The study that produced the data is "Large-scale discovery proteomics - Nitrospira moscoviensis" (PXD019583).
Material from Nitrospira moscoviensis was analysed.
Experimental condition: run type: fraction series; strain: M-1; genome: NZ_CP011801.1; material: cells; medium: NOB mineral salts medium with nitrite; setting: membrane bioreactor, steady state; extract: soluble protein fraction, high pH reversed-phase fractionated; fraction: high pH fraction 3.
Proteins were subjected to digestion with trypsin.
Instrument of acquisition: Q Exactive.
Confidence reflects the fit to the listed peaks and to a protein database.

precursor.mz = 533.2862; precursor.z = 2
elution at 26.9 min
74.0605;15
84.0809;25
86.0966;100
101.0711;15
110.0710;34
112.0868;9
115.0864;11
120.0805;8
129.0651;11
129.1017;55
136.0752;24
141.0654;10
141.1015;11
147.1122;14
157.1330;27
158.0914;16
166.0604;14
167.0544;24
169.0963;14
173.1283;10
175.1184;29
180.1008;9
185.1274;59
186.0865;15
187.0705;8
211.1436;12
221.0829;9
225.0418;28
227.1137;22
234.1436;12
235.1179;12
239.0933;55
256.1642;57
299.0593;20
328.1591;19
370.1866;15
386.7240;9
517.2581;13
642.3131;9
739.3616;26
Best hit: LAAAPSGGITHA
Est. probability: 99%
Precursor error: -3.4 ppm | Bond coverage: 6 of 11 | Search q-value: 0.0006 | Species: Nitrospira moscoviensis
Explained peaks: 227.1137 (y2), 328.1591 (y3), 642.3131 (y7), 739.3616 (y8), 370.1866 (y8^2+), 185.1274 (b2), 256.1642 (b3), 157.1330 (a2), 141.1015 (int AP-28), 169.0963 (int AP), 74.0605 (T immonium), 86.0966 (L/I immonium), 110.0710 (H immonium)